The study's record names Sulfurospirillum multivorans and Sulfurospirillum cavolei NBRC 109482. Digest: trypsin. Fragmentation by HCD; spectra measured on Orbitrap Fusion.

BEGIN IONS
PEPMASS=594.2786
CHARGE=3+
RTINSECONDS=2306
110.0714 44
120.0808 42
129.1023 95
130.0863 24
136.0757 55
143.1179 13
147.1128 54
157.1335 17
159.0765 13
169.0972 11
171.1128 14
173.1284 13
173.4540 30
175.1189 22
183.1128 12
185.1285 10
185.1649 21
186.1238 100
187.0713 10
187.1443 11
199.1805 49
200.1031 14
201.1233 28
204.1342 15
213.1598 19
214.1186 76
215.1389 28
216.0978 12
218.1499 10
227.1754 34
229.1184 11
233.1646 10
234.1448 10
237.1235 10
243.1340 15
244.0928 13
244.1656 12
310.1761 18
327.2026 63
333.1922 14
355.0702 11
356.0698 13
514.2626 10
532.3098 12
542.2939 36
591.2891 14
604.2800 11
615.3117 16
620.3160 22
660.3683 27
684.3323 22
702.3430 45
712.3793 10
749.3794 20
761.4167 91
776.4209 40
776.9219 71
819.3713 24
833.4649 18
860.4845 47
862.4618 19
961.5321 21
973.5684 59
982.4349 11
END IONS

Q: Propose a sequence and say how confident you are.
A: IREDTSPYNTYMYK
Posterior probability: 99%

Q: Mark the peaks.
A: 147.1128 y1+, 310.1761 y2+, 604.2800 y4+, 819.3713 y6+, 982.4349 y7+, 514.2626 b4+, 615.3117 b5+, 702.3430 b6+, 129.1023 y1-H2O+, 130.0863 y1-NH3+, 684.3323 b6-H2O+, 136.0757 imm Y

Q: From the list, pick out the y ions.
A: y1, y2, y4, y6 and y7.

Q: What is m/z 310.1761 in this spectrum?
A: The signal at m/z 310.1761 corresponds to y2+, namely the last 2 residues (YK), charge 1+.

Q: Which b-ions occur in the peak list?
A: b4, b5 and b6.

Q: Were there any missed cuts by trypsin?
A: Missed cleavages: 1; C-terminal to R2.